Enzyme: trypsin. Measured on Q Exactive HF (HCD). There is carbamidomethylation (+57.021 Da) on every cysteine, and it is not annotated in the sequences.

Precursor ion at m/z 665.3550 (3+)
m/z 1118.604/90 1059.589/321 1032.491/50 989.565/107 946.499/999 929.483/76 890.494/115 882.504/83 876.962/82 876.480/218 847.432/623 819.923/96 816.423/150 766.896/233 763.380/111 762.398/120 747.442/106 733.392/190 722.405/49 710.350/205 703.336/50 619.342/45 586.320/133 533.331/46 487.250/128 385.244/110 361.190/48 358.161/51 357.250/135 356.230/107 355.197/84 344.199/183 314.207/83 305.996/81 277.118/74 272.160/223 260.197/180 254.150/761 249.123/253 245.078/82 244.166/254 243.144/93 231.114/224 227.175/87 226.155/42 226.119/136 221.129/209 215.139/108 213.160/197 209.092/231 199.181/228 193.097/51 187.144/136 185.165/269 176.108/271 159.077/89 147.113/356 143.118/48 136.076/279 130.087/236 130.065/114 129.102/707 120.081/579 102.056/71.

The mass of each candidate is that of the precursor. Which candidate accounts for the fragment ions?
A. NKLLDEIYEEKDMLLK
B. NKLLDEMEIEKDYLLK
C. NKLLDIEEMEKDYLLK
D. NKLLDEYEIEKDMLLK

Selected: D, NKLLDEYEIEKDMLLK.

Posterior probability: 0.99
Ion assignments:
102.056: imm. E
129.102: y1-H2O
130.087: y1-NH3
136.076: imm. Y
147.113: y1
187.144: y3++
226.119: b2-NH3
226.155: b4-H2O++
243.144: b2
260.197: y2
356.230: b3
619.342: y5
747.442: y6
763.380: y12++
819.923: y13++
876.480: y7
989.565: y8
1118.604: y9